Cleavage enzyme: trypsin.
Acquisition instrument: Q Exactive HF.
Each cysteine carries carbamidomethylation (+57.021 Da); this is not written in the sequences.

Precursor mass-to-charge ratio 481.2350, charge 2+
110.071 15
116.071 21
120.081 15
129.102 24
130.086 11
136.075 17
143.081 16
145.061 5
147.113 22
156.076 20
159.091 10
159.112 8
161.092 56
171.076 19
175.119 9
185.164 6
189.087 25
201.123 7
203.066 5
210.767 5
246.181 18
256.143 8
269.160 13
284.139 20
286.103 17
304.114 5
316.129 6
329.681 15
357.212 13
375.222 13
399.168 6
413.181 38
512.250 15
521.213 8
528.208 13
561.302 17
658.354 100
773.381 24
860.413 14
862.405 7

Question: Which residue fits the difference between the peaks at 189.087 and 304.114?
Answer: Difference 115.027, in line with aspartate (D) (residue mass 115.027).

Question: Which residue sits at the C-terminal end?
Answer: Lysine, K.

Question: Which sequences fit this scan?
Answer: TSDPWEVK (99%)

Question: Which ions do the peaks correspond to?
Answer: 129.102 y1-H2O, 130.086 y1-NH3, 147.113 y1, 159.091 imm(W), 161.092 a2, 171.076 b2-H2O, 189.087 b2, 203.066 internal-SD, 246.181 y2, 256.143 internal-PW-CO, 284.139 internal-PW, 286.103 b3-H2O, 304.114 b3, 316.129 internal-WE, 329.681 y5++, 357.212 y3-H2O, 375.222 y3, 399.168 internal-DPW, 413.181 internal-PWE, 512.250 internal-PWEV, 528.208 internal-DPWE, 561.302 y4, 658.354 y5, 773.381 y6, 860.413 y7

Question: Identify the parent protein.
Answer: Myelin transcription factor 1-like protein (LOC116295369, A0A6P8HUE4, Actinia tenebrosa), residues 19 to 26.

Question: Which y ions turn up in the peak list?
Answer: y1, y2, y3, y4, y5, y6 and y7.